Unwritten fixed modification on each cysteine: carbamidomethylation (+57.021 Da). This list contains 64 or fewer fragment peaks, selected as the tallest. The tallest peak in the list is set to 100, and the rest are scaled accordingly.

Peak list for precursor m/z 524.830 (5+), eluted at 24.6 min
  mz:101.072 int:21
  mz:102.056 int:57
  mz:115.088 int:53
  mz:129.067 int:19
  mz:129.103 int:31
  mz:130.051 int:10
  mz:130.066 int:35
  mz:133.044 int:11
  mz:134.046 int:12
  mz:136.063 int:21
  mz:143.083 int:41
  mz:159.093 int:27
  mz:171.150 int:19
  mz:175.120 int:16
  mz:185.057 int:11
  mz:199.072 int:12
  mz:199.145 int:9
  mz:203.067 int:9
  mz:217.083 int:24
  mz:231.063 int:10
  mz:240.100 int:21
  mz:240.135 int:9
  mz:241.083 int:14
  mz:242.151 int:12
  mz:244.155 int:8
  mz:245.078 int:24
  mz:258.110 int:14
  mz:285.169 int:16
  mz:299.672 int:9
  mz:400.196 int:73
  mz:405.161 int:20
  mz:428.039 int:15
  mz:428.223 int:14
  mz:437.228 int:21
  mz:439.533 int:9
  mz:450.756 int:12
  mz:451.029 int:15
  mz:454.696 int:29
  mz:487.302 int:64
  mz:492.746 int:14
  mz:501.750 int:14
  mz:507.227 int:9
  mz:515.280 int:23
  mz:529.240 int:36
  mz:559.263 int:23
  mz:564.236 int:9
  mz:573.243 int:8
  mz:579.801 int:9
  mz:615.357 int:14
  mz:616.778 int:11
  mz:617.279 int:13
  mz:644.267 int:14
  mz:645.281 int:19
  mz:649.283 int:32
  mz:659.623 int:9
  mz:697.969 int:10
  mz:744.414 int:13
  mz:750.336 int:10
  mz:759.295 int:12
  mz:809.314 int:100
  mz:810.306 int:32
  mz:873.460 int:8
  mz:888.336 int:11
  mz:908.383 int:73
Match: RGADEDDEKEWGDDEEEQPSKR, 99%
Modified residues: none | Intensity explained: 40% | Bond coverage: 15 of 21 | Taxon: Homo sapiens | Stretches of unproven order: R1-A3, K9-E10, P19-K21
Fragment ions: 101.072 is immonium Q, 102.056 is immonium E, 159.093 is immonium W, 175.120 is y(1), 244.155 is y(4)++, 285.169 is b(3), 299.672 is y(5)-NH3++, 400.196 is b(4), 428.223 is y(7)-H2O++, 437.228 is y(7)++, 487.302 is y(4), 492.746 is y(8)-H2O++, 501.750 is y(8)++, 529.240 is b(5), 559.263 is y(9)++, 564.236 is b(10)-H2O++, 573.243 is b(10)++, 615.357 is y(5), 616.778 is y(10)++, 617.279 is y(10)++ isotope, 644.267 is b(6), 645.281 is y(11)++, 659.623 is y(16)+++, 697.969 is y(17)+++, 759.295 is b(7), 888.336 is b(8)

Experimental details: The sample was prepared from Homo sapiens. Recorded for this sample: extract: whole proteome; method: triplex SILAC (light/medium/heavy), basic reversed-phase fractionation, Q Exactive; silac mix: light DMSO, medium lenalidomide 1 uM, heavy lenalidomide 10 uM; fraction: A. Protease for the digest: trypsin. Peptide fragmentation: HCD.